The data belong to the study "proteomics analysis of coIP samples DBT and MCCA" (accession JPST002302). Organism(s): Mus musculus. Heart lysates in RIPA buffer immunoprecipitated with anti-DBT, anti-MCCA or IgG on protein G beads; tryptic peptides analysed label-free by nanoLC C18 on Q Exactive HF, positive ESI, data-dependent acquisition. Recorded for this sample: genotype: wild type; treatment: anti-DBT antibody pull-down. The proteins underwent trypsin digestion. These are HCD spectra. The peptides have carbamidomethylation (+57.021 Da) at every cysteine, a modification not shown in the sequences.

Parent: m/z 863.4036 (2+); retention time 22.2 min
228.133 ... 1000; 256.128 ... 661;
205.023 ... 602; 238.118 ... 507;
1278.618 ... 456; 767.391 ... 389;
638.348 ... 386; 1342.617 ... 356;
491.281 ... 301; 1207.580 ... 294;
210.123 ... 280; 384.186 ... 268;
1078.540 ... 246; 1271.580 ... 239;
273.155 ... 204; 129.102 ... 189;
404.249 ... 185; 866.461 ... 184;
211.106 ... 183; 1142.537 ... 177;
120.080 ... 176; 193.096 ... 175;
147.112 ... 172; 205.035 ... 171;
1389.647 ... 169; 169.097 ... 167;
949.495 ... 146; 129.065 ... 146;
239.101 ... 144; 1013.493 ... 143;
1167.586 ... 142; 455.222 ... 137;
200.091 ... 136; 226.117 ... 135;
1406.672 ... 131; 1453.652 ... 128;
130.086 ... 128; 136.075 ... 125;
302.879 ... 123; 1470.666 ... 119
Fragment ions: y1 +K (147.112), y4 +SGL (404.249), y5 +S (491.281), y6 +F (638.348), y7 +E (767.391), y8 +V (866.461), y9 +M(ox) (1013.493), y10 +E (1142.537), y11 +E (1271.580), y12 +A (1342.617), y13 +Q (1470.666), b2 +(ac)-NV (256.128), b3 +Q (384.186), b4 +A (455.222), y1-H2O (129.102), y1-NH3 (130.086), y9-CH4SO (949.495), y10-CH4SO (1078.540), y11-CH4SO (1207.580), y12-CH4SO (1278.618), y13-CH4SO (1406.672), y13-NH3 (1453.652), b2-H2O (238.118), b2-NH3 (239.101), a1 (129.065), a2 (228.133), immonium F (120.080)
Top candidate: (ac)-NVQAEEM(ox)VEFSSGLK
Certainty: 0.65